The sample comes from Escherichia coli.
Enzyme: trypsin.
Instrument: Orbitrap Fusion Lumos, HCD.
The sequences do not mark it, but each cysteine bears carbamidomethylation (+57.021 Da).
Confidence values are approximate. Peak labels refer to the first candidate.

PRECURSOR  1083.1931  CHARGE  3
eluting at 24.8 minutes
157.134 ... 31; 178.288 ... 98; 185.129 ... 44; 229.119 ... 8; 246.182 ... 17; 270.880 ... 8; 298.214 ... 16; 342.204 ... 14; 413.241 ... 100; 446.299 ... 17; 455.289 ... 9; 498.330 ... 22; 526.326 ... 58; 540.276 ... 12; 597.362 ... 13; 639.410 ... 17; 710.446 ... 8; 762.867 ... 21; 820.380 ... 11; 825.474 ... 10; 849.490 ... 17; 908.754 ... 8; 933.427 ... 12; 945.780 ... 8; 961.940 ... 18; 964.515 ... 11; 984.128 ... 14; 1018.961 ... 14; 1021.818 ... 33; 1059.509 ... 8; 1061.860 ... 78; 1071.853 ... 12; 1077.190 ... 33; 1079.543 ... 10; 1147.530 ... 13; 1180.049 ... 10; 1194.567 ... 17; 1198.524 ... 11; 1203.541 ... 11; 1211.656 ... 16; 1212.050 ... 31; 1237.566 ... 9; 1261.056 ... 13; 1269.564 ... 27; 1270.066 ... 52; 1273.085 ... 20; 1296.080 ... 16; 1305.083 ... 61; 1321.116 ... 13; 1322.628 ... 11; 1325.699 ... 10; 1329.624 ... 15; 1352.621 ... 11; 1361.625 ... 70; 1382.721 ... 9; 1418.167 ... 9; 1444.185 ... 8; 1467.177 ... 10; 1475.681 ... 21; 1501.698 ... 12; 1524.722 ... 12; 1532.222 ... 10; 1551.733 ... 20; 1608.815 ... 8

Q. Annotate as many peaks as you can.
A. 157.134 (a(2)) | 185.129 (b(2)) | 229.119 (LD internal) | 246.182 (y(2)) | 298.214 (b(3)) | 342.204 (LLD internal) | 413.241 (b(4)) | 446.299 (y(4)) | 455.289 (LLDI internal) | 498.330 (a(5)) | 526.326 (b(5)) | 540.276 (y(9) 2+) | 639.410 (b(6)) | 710.446 (b(7)) | 762.867 (y(13) 2+) | 820.380 (y(14) 2+) | 825.474 (b(8)) | 849.490 (y(7)) | 933.427 (y(16) 2+) | 961.940 (y(17) 2+) | 964.515 (y(8)) | 984.128 (y(26) 3+) | 1018.961 (y(18) 2+) | 1021.818 (y(27) 3+) | 1059.509 (y(28) 3+) | 1061.860 (parent-CH4SO 3+) | 1077.190 (parent-H2O 3+) | 1079.543 (y(9)) | 1147.530 (y(20) 2+) | 1180.049 (y(21)-CH4SO 2+) | 1194.567 (y(10)) | 1203.541 (y(21)-NH3 2+) | 1211.656 (b(11)) | 1212.050 (y(21) 2+) | 1237.566 (y(22)-CH4SO 2+) | 1261.056 (y(22)-NH3 2+) | 1269.564 (y(22) 2+) | 1270.066 (y(22) 2+ isotope) | 1273.085 (y(23)-CH4SO 2+) | 1296.080 (y(23)-H2O 2+) | 1305.083 (y(23) 2+) | 1322.628 (y(11)) | 1325.699 (b(12)) | 1329.624 (y(24)-CH4SO 2+) | 1352.621 (y(24)-H2O 2+) | 1361.625 (y(24) 2+) | 1382.721 (b(13)) | 1418.167 (y(25) 2+) | 1467.177 (y(26)-NH3 2+) | 1475.681 (y(26) 2+) | 1501.698 (b(27) 2+) | 1524.722 (y(13)) | 1532.222 (y(27) 2+) | 1608.815 (b(15))

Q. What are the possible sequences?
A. ALLDILADEKENGPEDTTQDDDM[+15.9949]KQSIVK
Confidence: 99%